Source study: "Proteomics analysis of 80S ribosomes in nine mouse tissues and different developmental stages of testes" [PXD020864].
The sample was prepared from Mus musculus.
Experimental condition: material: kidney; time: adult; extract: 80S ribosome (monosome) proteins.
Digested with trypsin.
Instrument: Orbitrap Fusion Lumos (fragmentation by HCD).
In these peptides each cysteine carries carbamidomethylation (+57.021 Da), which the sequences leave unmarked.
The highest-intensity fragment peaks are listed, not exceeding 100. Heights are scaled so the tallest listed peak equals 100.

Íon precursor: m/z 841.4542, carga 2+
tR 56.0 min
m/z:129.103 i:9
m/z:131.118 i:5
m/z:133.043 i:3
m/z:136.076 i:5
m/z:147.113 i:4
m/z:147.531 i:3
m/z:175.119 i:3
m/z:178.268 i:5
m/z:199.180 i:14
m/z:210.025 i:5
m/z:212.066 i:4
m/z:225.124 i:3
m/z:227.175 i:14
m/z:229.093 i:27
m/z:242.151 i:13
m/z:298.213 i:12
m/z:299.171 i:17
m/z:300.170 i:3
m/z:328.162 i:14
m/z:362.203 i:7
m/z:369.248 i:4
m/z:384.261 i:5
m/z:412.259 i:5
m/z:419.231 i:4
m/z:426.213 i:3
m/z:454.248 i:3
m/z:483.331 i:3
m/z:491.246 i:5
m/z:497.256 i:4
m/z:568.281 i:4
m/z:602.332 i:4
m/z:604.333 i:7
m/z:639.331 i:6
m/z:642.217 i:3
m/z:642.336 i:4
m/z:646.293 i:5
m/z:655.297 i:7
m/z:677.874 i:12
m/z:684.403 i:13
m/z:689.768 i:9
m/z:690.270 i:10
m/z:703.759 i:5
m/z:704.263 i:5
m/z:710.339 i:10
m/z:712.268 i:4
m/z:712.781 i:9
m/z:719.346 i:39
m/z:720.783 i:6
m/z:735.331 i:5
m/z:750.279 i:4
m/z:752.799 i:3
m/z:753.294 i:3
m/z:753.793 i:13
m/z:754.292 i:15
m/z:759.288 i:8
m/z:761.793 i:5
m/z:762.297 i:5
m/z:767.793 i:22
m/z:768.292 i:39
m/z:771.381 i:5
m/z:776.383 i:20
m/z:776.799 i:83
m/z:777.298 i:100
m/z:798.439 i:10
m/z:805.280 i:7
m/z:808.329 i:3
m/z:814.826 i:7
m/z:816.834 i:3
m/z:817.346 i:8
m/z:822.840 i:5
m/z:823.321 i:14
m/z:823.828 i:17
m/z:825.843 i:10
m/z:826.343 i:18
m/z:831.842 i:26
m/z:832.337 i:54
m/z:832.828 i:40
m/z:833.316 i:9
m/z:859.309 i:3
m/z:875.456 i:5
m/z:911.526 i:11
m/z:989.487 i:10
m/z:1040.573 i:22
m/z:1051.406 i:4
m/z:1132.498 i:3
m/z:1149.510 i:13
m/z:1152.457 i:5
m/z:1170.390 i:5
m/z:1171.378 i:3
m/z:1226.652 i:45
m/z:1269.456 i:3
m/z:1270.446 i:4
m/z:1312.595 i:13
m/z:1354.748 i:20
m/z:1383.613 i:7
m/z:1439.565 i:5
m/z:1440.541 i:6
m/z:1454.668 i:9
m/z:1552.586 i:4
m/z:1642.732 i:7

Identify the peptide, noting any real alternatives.
NNVKWELNPEIVAR (very strong)

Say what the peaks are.
175.12	y1
212.07	b2-NH3
229.09	b2
328.16	b3
491.25	b8-NH3^2
642.34	b5
677.87	y11^2
684.40	y6
771.38	b6
798.44	y7
911.53	y8
1040.57	y9
1226.65	y10
1354.75	y11
Probable second peptide in the scan: LIAAYCNVGDIEGASK/2 at m/z 840.91, with y1 147.11, b2 227.18, b3 298.21, y4 362.20, b4 369.25, y6 604.33, y8 776.38, y10 989.49, y13 1383.61